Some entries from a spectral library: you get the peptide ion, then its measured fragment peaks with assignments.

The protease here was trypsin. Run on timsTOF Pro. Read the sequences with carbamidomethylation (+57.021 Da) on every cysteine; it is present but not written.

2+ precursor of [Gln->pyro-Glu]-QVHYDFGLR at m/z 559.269
770.375; 100 <y6>
607.313; 71 <y5>
492.288; 59 <y4>
348.160; 38 <b3>
454.221; 33 <y7(2+)>
626.252; 27 <b5>
320.170; 12 <a3>
830.336; 7 <b7>
475.260; 6 <y4-NH3>
907.429; 6 <y7>
728.359; 5
345.221; 5 <y3>
511.225; 5 <b4>
274.127; 4
864.425; 4
747.301; 4
459.714; 4
557.271; 4
546.692; 4
519.269; 4
398.200; 3
320.124; 3 <int(DFG)>
310.181; 3
337.650; 3
329.189; 3
494.732; 3
415.142; 3
433.200; 3 <int(DFGL)>
349.292; 3
350.163; 3
780.356; 3
288.203; 3 <y2>
950.483; 3
424.220; 3
331.151; 3
768.383; 3
629.261; 3
474.270; 3
398.146; 3
772.439; 3
592.240; 2
320.155; 2
361.233; 2
550.761; 2 <precursor-NH3(2+)>
554.274; 2
728.341; 2
325.184; 2
392.175; 2
426.134; 2
705.360; 2
905.479; 2
400.246; 2
745.305; 2
753.353; 2 <y6-NH3>
550.259; 2 <precursor-H2O(2+)>
492.949; 2
221.135; 2
321.178; 2
447.227; 2
762.399; 2
417.156; 2
624.321; 2
771.592; 2
455.216; 2
Estimated confidence: confident

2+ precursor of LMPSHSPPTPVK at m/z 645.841
523.781; 100 <y10(2+)>
638.381; 72 <y6>
1046.550; 54 <y10>
725.410; 26 <y7>
431.737; 18 <y8(2+)>
515.276; 16
589.298; 16 <y11(2+)>
636.824; 16 <precursor-H2O(2+)>
1063.543; 16
567.273; 16
379.180; 16
296.157; 12 <int(PPT)>
698.361; 12
245.130; 11 <b2>
375.676; 11 <b7(2+)>
422.730; 11 <y8-H2O(2+)>
343.229; 11 <y3>
476.231; 11
520.247; 11
950.493; 10
537.744; 10
949.458; 10
615.282; 10
726.402; 10
704.326; 9
343.662; 9
389.161; 9
437.170; 9
531.768; 9
627.781; 9
457.025; 8
864.467; 8
862.461; 8 <y8>
864.484; 8
686.315; 8
640.347; 8
882.429; 8
522.255; 8
447.193; 8
772.350; 7
639.393; 7
927.383; 7
364.153; 7
458.209; 7
515.311; 7
383.183; 7
443.654; 7
506.226; 7 <int(PSHSP)>
545.640; 7
639.268; 7
647.819; 7
649.366; 7
466.758; 7
598.276; 7
295.177; 7
589.243; 6
841.310; 6
473.208; 6
492.280; 6
573.291; 6
339.158; 6
453.183; 6 <int(MPSH)>
514.779; 6 <y10-H2O(2+)>
690.383; 6
Estimated confidence: confident

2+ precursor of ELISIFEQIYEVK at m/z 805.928
1055.531; 100 <y8>
538.284; 48 <y4>
1255.643; 38 <y10>
908.465; 35 <y7>
407.220; 34
779.423; 33 <y6>
425.236; 31 <b4-H2O>
443.244; 25 <b4>
538.323; 20 <b5-H2O>
375.222; 19 <y3>
651.362; 17 <y5>
405.171; 12 <int(FEQ)>
521.314; 11
215.136; 11 <a2>
676.343; 11
762.395; 10 <y6-NH3>
520.308; 10
718.369; 10
477.228; 10 <int(SIFE)>
606.321; 10
685.369; 10
1168.618; 10 <y9>
703.395; 10 <b6>
797.425; 9 <precursor-NH3(2+)>
893.442; 9
761.369; 9
654.320; 9
520.240; 9
588.295; 9
577.281; 9
356.210; 8 <b3>
909.439; 8
459.217; 8
538.262; 8
510.325; 7
584.818; 7 <y9(2+)>
529.339; 7
1255.677; 7
1370.719; 7
444.239; 7
449.270; 7
471.176; 7
528.275; 7 <y8(2+)>
556.329; 7 <b5>
399.181; 7
741.908; 7
933.416; 7
399.595; 7
540.318; 7
546.300; 6
1056.575; 6
286.146; 6
410.187; 6
832.459; 6
338.209; 6 <b3-H2O>
434.832; 6
527.271; 6
655.364; 6
1239.625; 6
197.247; 6
1073.560; 6
426.250; 6
1123.552; 6
807.941; 6
Estimated confidence: confident